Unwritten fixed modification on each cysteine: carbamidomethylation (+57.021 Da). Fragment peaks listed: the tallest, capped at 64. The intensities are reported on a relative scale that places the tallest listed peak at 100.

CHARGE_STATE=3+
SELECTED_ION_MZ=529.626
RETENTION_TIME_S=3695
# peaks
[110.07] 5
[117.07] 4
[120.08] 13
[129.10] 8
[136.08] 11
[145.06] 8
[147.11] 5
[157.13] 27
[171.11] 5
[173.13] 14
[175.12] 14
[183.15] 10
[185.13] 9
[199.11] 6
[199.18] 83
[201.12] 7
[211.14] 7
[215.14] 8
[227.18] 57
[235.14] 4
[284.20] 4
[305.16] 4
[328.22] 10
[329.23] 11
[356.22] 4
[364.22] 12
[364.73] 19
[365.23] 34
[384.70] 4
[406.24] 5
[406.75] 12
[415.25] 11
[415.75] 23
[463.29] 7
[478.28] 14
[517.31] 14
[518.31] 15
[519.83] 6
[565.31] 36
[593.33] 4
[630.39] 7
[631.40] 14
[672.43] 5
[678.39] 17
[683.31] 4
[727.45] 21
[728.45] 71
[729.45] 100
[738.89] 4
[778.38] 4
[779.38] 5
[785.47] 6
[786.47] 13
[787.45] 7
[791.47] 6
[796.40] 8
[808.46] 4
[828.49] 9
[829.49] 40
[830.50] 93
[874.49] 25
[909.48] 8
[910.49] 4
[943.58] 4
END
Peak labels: 175.12 -> y1, 478.28 -> y4, 565.31 -> y5, 678.39 -> y6, 791.47 -> y7, 145.06 -> b2, 683.31 -> b7, 796.40 -> b8, 909.48 -> b9, 305.16 -> y2-NH3, 778.38 -> b8-H2O, 117.07 -> a2, 110.07 -> imm H, 120.08 -> imm F
Proposed sequence: SGATQHTLLLSGVFR
Estimated confidence: probable
Elemental formula: C70H115N21O21
Explained intensity: 14%
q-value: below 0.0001
Organism: Nasonia vitripennis
Observed mass: 1585.856 Da
Order taken from the database: S1-G2, A3-T7, G12-F14

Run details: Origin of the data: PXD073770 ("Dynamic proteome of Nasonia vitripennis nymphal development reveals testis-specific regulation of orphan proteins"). The sample was obtained from Nasonia vitripennis. The protease here was trypsin. These spectra were measured on Q Exactive HF.